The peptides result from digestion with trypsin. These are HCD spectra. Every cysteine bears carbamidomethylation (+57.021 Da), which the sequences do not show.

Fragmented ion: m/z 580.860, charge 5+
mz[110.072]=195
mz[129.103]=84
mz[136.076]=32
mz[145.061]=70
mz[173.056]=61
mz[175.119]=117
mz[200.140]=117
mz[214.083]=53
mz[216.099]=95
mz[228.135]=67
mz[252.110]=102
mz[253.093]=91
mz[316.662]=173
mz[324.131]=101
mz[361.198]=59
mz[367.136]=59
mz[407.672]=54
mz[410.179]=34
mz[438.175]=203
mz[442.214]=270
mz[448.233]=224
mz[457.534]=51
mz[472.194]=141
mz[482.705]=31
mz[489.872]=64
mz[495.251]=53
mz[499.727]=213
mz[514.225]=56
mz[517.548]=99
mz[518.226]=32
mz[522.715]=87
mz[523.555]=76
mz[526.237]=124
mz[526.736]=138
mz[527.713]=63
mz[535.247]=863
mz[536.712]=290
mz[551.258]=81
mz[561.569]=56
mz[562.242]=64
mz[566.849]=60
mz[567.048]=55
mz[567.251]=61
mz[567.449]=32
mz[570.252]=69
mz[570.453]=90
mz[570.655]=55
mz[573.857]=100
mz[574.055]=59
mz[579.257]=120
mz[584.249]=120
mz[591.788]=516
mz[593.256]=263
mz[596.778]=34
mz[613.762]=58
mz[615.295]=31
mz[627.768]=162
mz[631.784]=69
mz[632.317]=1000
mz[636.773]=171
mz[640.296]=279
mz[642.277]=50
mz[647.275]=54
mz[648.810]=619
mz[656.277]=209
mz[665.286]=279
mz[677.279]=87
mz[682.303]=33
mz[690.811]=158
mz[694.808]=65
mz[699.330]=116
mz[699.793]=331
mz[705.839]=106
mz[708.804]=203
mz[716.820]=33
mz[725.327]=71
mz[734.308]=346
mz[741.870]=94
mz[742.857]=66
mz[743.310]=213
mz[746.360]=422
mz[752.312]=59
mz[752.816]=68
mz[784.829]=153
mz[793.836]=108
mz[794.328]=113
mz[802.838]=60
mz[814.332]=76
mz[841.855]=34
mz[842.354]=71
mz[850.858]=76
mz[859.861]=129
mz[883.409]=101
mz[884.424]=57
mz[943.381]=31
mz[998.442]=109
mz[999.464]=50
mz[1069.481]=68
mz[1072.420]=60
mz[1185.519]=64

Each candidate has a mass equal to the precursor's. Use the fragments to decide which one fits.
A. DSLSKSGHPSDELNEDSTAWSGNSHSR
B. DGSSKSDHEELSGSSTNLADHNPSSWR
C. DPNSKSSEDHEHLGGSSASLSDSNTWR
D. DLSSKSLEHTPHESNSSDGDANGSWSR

B, i.e. DGSSKSDHEELSGSSTNLADHNPSSWR.

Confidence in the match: 99%
Annotation: 110.072 (imm(H)), 145.061 (a2), 173.056 (b2), 175.119 (y1), 200.140 (internal-NL-CO), 216.099 (internal-TN), 228.135 (internal-NL), 252.110 (internal-HN), 253.093 (internal-DH), 316.662 (y5++), 324.131 (internal-ADH), 361.198 (y2), 367.136 (internal-DHN), 407.672 (b8++), 438.175 (internal-ADHN), 442.214 (y7++), 448.233 (y3), 472.194 (b9++), 499.727 (y8++), 526.237 (y9-H2O++), 526.736 (y9-NH3++), 527.713 (b10-H2O++), 535.247 (y9++), 536.712 (b10++), 562.242 (b6), 584.249 (b11-H2O++), 591.788 (y10++), 593.256 (b11++), 615.295 (y5-NH3), 627.768 (b12-H2O++), 632.317 (y5), 636.773 (b12++), 640.296 (y11-NH3++), 648.810 (y11++), 656.277 (b13-H2O++), 665.286 (b13++), 677.279 (b7), 690.811 (y12-NH3++), 699.330 (y12++), 699.793 (b14-H2O++), 708.804 (b14++), 742.857 (y13++), 743.310 (b15-H2O++), 746.360 (y6), 752.312 (b15++), 752.816 (b15++ M+1), 793.836 (b16-H2O++), 794.328 (b16-NH3++), 802.838 (b16++), 814.332 (b8), 850.858 (b17-H2O++), 859.861 (b17++), 883.409 (y7), 943.381 (b9), 998.442 (y8), 1069.481 (y9), 1072.420 (b10), 1185.519 (b11)